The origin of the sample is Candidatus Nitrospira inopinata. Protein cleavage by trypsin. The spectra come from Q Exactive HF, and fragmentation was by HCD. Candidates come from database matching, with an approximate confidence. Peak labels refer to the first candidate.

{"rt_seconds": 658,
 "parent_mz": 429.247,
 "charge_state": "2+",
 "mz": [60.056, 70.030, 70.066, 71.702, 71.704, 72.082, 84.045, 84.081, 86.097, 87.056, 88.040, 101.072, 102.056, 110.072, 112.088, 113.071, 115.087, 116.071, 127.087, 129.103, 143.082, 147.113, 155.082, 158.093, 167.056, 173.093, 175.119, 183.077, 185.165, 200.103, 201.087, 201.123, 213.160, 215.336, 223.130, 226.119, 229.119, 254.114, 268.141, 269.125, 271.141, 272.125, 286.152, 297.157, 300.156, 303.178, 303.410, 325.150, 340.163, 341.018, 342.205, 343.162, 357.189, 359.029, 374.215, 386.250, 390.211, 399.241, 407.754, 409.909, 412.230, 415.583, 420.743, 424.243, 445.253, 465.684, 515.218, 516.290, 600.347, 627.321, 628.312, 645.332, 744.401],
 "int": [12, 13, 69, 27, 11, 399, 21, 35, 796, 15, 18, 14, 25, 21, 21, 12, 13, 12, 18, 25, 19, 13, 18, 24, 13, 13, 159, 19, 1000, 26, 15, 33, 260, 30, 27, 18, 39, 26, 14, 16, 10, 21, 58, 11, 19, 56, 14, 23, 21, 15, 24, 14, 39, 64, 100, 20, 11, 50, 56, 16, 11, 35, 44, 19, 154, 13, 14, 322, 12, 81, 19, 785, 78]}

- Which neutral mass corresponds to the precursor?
  Mass (neutral) 856.479 Da, computed as (m/z − 1.00728) × 2.

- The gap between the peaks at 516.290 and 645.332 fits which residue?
  Observed 129.042, residue mass 129.043, matched to glutamate (E).

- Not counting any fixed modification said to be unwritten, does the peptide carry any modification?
  Negative.

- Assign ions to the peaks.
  {"185.17": "a2+", "86.10": "imm. L/I", "645.33": "y6+", "72.08": "imm. V", "516.29": "y5+", "213.16": "b2+", "175.12": "y1+", "445.25": "y4+", "374.22": "y3+", "627.32": "y6-H2O+", "744.40": "y7+", "286.15": "y2-NH3+", "303.18": "y2+", "357.19": "y3-NH3+", "229.12": "internal VE", "201.12": "internal VE-CO", "223.13": "y4++", "200.10": "internal AQ", "254.11": "internal EAA-H2O", "102.06": "imm. E", "158.09": "y1-NH3+", "342.21": "b3+", "272.13": "internal EAA", "112.09": "imm. R-NH3", "84.05": "imm. E-H2O", "143.08": "internal AA", "628.31": "y6-NH3+", "300.16": "internal VEA", "183.08": "internal EA-H2O", "201.09": "internal EA", "343.16": "internal EAAA", "101.07": "imm. Q", "115.09": "internal AA-CO", "173.09": "internal EA-CO", "271.14": "internal AAQ"}

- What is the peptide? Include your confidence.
  LVEAAAQR
P(correct): 0.99
Lower-ranked matches: none

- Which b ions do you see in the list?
  b2 and b3.

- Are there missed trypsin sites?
  None.